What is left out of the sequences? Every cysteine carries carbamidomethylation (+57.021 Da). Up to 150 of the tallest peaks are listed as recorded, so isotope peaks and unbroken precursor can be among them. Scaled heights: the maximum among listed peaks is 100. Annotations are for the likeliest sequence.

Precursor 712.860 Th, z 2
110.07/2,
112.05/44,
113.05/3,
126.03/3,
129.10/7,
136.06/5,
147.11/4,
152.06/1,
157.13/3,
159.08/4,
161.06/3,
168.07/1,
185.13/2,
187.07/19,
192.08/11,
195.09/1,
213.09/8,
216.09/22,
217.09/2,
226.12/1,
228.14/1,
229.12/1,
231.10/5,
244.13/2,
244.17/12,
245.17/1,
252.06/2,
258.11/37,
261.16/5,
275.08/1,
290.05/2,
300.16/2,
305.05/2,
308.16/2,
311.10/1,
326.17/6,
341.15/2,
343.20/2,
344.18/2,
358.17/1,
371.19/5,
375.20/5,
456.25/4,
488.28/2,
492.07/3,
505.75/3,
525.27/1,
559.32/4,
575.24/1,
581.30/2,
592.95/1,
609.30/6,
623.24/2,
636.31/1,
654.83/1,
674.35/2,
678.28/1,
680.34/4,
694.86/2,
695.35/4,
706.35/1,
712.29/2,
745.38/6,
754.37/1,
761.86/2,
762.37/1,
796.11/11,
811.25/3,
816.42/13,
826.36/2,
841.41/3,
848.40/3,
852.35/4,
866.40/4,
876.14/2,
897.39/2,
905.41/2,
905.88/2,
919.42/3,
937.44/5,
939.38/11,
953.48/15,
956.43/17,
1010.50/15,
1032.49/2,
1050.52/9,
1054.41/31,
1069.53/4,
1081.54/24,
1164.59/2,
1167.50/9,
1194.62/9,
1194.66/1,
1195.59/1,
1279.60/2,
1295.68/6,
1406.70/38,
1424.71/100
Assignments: 147.11 y1 +K | 261.16 y2 +N | 375.20 y3 +N | 488.28 y4 +L | 559.32 y5 +A | 674.35 y6 +D | 745.38 y7 +A | 816.42 y8 +A | 953.48 y9 +H | 1010.50 y10 +G | 505.75 y10^2+ | 1081.54 y11 +A | 1194.62 y12 +I | 1295.68 y13 +T | 231.10 b2 +ET | 344.18 b3 +I | 609.30 b6 +AGH | 680.34 b7 +A | 866.40 b9 +AD | 937.44 b10 +A | 1050.52 b11 +L | 129.10 y1-H2O | 244.13 y2-NH3 | 358.17 y3-NH3 | 213.09 b2-H2O | 326.17 b3-H2O | 848.40 b9-H2O | 919.42 b10-H2O | 581.30 a6 | 1424.71 p | 258.11 internal AAD | 300.16 internal DAL | 343.20 internal TIAG | 371.19 internal ADAL | 110.07 imm H
Peptide: ETIAGHAADALNNK, 99%
Elemental formula: C59H97N19O22
Backbone bonds with an ion: 13 of 13
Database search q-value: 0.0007
Protein match: Uncharacterized protein (A0A913WWE5)
Protein positions: 280-293
Neutral mass: 1423.705 Da
Order taken from the database: none

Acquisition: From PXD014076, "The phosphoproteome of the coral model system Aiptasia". The sample was taken from Exaiptasia diaphana. Phosphoproteomics of the sea anemone Aiptasia comparing aposymbiotic (symbiont-free) and symbiotic anemones. The proteins were cleaved with trypsin. Fragments with a clear isotope pattern were recalculated as singly charged ions.